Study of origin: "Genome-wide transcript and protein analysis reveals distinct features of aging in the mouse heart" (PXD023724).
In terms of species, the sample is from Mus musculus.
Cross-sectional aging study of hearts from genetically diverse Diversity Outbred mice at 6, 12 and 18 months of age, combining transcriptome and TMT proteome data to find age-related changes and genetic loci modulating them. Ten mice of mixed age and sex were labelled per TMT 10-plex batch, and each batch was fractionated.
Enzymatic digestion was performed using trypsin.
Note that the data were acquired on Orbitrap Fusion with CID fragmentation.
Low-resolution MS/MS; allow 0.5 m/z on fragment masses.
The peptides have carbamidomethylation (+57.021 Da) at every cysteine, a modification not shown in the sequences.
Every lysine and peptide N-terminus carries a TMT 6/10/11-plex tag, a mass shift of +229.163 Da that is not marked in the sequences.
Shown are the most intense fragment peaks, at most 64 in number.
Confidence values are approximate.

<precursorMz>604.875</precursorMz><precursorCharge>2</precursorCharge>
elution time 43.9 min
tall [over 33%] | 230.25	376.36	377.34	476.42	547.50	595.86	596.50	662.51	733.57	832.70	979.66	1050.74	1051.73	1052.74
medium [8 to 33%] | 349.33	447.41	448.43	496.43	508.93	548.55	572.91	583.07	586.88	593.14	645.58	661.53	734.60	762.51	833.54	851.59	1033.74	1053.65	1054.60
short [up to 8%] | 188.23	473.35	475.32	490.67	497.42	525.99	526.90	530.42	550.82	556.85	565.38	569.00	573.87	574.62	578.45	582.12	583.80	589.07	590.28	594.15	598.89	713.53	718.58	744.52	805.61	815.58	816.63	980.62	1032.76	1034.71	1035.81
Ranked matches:
- FVANTAK | 0.99
Modifications: only the fixed ones
Formula: C50[13C]8H95N11[15N]2O14
Calculated monoisotopic mass: 1207.7331 Da
Intensity explained: 45%
Assigned peaks:
y1: 376.36
y2: 447.41
y4: 662.51
y5: 733.57
y6: 832.70
b1: 377.34
b2: 476.42
b3: 547.50
b4: 661.53
b5: 762.51
y4-NH3: 645.58
b5-H2O: 744.52
a1: 349.33
a6: 805.61
parent-H2O++: 595.86
y5 13C: 734.60